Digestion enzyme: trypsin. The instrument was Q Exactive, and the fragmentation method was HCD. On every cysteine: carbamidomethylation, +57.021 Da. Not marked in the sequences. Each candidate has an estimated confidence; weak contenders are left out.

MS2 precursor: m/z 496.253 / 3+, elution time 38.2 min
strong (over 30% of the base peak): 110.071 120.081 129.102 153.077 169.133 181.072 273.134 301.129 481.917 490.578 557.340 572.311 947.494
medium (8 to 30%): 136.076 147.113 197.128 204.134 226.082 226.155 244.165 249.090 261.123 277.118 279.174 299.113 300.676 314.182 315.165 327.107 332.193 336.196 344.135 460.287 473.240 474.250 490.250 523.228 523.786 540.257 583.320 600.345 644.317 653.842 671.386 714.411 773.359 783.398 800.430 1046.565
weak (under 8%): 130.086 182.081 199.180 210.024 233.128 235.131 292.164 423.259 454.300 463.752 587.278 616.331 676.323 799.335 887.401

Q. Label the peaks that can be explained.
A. imm(H) = 110.071, imm(F) = 120.081, y(1)-H2O = 129.102, y(1)-NH3 = 130.086, imm(Y) = 136.076, y(1) = 147.113, a(1) = 153.077, int PV-CO = 169.133, b(1) = 181.072, int PV = 197.128, y(2) = 204.134, int PK = 226.155, int YP-CO = 233.128, int YP = 261.123, int FE = 277.118, y(5)^2+ = 279.174, y(3)-H2O = 314.182, y(3)-NH3 = 315.165, y(3) = 332.193, y(6)^2+ = 336.196, b(2) = 344.135, y(4) = 460.287, int PVFE = 473.240, y(8)^2+ = 474.250, parent-H2O^3+ = 490.250, parent-NH3^3+ = 490.578, y(9)^2+ = 523.786, b(4) = 540.257, y(5) = 557.340, y(10)^2+ = 572.311, int PVFEN = 587.278, y(11)^2+ = 653.842, y(6) = 671.386, y(7)-NH3 = 783.398, y(7) = 800.430, y(8) = 947.494, y(9) = 1046.565

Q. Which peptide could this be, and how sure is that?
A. [+43.0058]-HYPVFENPKQGK (0.90)